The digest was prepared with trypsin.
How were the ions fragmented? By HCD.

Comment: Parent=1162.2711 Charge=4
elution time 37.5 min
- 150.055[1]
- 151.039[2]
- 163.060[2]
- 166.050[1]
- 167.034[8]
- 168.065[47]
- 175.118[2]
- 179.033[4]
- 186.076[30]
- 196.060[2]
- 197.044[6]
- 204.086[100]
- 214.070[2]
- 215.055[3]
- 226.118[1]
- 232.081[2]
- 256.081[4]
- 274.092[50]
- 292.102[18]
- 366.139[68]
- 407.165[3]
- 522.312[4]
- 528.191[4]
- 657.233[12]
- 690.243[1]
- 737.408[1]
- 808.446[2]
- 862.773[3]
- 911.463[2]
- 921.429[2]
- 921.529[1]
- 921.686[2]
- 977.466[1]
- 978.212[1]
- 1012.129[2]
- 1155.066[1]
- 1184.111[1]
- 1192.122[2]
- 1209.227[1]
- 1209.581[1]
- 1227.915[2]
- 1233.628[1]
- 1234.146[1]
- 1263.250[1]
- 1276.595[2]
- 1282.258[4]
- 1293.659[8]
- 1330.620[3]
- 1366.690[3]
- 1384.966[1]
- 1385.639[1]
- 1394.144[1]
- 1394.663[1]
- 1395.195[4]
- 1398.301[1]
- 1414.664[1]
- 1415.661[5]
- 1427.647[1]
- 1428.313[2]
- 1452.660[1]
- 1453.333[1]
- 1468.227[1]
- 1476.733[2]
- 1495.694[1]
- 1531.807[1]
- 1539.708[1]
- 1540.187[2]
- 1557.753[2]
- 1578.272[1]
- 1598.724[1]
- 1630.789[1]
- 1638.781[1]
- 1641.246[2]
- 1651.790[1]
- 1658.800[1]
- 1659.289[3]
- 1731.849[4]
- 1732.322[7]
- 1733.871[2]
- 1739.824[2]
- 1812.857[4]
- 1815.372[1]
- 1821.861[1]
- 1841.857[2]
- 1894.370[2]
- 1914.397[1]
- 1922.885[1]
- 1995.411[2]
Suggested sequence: LGLSFNSISAVDN[Glycan:HexNAc5Hex5Fuc1NeuAc1]GSLANTPHLR
Reliability: 0.90
Formula: C190H309N37O96
Share of listed intensity explained: 72%
Cleavages seen: 5 of 22
Order not fixed by the main ion series: L1-S15, N18-T19, P20-L22
Annotation: 168.065 [HexNAc-2H2O]; 175.118 [y1]; 186.076 [HexNAc-H2O]; 204.086 [HexNAc]; 274.092 [NeuAc-H2O]; 292.102 [NeuAc]; 366.139 [HexHexNAc]; 522.312 [y4]; 528.191 [Hex2HexNAc]; 657.233 [HexHexNAcNeuAc]; 737.408 [y6]; 808.446 [y7]; 862.773 [Y1^3]; 911.463 [Y1+Fuc^3]; 921.529 [y8]; 1192.122 [Y0^2]; 1293.659 [Y1^2]; 1366.690 [Y1+Fuc^2]; 1395.195 [Y2^2]; 1468.227 [Y2+Fuc^2]